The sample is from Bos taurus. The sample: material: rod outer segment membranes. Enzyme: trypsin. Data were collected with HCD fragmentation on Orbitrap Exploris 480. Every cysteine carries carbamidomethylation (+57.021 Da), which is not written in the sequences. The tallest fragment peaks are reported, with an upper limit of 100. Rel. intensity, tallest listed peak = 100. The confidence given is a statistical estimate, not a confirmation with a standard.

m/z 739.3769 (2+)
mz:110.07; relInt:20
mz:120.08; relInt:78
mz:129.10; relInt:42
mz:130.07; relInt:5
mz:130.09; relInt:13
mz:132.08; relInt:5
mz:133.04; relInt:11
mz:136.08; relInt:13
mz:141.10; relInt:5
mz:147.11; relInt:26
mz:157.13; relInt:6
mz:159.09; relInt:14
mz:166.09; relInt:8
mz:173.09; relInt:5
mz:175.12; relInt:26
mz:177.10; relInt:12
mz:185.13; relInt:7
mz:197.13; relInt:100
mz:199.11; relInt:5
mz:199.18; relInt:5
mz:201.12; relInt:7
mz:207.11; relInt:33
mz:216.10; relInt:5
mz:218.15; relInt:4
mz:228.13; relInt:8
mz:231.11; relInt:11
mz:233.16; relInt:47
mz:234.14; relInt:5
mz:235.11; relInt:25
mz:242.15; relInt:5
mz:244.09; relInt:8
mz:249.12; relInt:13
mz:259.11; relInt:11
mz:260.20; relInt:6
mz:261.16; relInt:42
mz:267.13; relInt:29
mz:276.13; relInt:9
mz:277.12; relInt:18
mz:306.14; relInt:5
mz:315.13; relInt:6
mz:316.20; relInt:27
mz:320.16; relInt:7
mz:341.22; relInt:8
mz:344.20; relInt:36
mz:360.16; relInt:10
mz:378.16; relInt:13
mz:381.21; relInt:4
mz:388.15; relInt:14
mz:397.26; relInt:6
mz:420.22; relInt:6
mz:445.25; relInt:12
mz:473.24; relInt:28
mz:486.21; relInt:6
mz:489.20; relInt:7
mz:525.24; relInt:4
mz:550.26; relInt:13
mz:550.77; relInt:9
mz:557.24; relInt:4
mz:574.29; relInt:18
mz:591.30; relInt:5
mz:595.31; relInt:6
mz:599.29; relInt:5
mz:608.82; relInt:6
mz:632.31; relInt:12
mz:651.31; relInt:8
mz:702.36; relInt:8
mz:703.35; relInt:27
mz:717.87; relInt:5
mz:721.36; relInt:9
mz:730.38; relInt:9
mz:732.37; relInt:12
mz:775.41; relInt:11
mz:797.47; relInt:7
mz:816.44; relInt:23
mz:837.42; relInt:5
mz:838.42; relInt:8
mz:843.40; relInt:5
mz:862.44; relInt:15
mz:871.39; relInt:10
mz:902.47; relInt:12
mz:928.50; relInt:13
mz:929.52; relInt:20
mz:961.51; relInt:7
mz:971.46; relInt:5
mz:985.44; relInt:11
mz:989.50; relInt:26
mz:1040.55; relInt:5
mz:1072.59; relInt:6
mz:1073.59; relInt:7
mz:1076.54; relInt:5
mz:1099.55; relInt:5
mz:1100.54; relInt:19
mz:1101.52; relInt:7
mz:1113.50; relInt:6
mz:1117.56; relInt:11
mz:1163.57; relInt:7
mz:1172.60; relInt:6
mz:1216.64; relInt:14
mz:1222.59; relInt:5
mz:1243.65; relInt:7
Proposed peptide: SFADQLIAGGHYAK 99%
Molecular formula: C67H100N18O20 | Theoretical neutral mass: 1476.7361 Da | Explained intensity: 29% | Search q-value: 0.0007 | Source protein: Spectrin alpha chain, non-erythrocytic 1 (SPTAN1, A0A3Q1N827) | Species: Bos taurus | Neutral mass: 1476.739 Da | Termini: one end was not made by the enzyme | Residues the ladder does not order: S1-F2, D4-Q5, G9-H11
Explained peaks: H immonium 110.07; F immonium 120.08; y1-H2O 129.10; y1-NH3 130.09; Y immonium 136.08; y1 147.11; y2-NH3 201.12; a2 207.11; y2 218.15; b2 235.11; internal IAG 242.15; b3 306.14; internal ADQ 315.13; y3 381.21; y6 632.31; y7 703.35; y8 816.44; y9 929.52; y10-NH3 1040.55; y11 1172.60; y12 1243.65